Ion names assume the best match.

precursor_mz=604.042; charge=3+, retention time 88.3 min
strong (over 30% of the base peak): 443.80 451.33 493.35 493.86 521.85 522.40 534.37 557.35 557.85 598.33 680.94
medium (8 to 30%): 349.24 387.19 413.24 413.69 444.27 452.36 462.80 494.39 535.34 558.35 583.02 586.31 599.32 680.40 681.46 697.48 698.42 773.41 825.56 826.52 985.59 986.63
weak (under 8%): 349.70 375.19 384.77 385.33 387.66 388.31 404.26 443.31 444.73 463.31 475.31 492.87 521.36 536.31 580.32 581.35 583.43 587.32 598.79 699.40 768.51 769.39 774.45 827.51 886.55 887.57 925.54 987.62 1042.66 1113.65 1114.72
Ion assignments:
m/z 349.24: y3²⁺
m/z 384.77: y4²⁺
m/z 387.19: b6²⁺
m/z 404.26: b1
m/z 413.24: y5²⁺
m/z 443.80: b7²⁺
m/z 451.33: y1
m/z 452.36: y1 M+1
m/z 462.80: y6²⁺
m/z 475.31: b2
m/z 493.35: b8²⁺
m/z 521.85: b9²⁺
m/z 557.35: b10²⁺
m/z 580.32: y2-H2O
m/z 583.43: y9²⁺
m/z 598.33: y2
m/z 680.40: b12²⁺ or y3-NH3
m/z 697.48: y3
m/z 698.42: y3 M+1
m/z 768.51: y4
m/z 773.41: b6
m/z 774.45: b6 M+1
m/z 825.56: y5
m/z 826.52: y5 M+1
m/z 886.55: b7
m/z 985.59: b8
m/z 1042.66: b9
m/z 1113.65: b10
Peptide call: (tmtpro)-VAAVGALVGAVM(ox)K(tmtpro)
ID confidence: very high
Other candidates: none found
Modified residues: a TMTpro tag on the N-terminus, oxidation on M12 and a TMTpro tag on K13
Theoretical neutral mass: 1809.1043 Da
Share of listed intensity explained: 54%
Bond coverage: 10 of 12
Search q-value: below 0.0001
Organism: Streptomyces formicae
Observed mass: 1809.104 Da
Residues the ladder does not order: A3-V4, G5-A6

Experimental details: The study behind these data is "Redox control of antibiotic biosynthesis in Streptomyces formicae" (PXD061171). The material is from Streptomyces formicae. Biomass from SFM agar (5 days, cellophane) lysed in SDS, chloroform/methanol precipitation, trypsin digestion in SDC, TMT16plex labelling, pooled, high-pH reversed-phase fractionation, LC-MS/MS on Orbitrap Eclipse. Sample details: material: whole-cell biomass; medium: SFM agar; time: 5 days growth. Digestion of the proteins employed trypsin. Fragmentation: CID; instrument: Orbitrap Eclipse. Fragment m/z values are accurate only to about 0.5.